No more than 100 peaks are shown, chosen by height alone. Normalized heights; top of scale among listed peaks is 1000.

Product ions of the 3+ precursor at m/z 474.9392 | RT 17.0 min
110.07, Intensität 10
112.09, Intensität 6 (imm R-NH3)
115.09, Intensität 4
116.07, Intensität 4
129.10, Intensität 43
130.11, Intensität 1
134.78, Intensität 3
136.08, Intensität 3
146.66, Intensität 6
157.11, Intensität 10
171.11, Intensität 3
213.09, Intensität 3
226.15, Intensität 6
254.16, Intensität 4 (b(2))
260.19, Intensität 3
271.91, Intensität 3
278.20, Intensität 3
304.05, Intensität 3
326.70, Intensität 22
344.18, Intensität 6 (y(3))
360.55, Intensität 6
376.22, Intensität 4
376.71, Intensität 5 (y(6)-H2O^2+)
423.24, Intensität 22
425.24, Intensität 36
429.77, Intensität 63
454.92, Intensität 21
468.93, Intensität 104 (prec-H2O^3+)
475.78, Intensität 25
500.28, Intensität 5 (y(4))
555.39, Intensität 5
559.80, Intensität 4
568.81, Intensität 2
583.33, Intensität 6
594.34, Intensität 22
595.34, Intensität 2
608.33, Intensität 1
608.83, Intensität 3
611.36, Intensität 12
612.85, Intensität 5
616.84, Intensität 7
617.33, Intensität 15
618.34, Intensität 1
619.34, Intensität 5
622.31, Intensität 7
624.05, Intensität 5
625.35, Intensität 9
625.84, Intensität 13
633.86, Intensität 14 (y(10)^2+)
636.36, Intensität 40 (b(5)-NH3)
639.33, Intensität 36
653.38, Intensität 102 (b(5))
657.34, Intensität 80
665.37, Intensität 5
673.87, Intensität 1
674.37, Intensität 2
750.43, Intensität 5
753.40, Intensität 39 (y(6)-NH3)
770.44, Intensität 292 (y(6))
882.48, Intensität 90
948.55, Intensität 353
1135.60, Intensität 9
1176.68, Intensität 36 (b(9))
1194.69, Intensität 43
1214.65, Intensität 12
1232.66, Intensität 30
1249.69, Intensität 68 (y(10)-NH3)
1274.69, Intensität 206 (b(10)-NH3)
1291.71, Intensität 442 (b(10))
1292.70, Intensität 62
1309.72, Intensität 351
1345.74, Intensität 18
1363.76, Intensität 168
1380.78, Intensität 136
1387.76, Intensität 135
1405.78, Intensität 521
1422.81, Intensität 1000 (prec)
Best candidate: RPRKDNRRPDL (fairly confident, 90%)
Modified residues: none | Molecular formula: C58H103N25O17 | Calculated monoisotopic mass: 1421.7964 Da | Mass error: -0.4 ppm | Share of listed intensity explained: 49% | Cleavages seen: 7 of 10 | Source protein: Telomerase-binding protein EST1A (SMG6, Q86US8) | Location: 39-49 | Taxon: Homo sapiens | Measured neutral mass: 1421.796 Da

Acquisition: Material from Homo sapiens was analysed. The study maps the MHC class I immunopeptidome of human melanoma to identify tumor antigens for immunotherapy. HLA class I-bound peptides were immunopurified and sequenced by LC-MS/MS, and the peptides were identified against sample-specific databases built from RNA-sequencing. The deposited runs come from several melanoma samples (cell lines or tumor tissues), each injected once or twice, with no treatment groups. Sample conditions: extract: MHC class I immunoprecipitated peptides. Peptides analyzed as is, no protease digest. MS/MS acquired on orbitrap.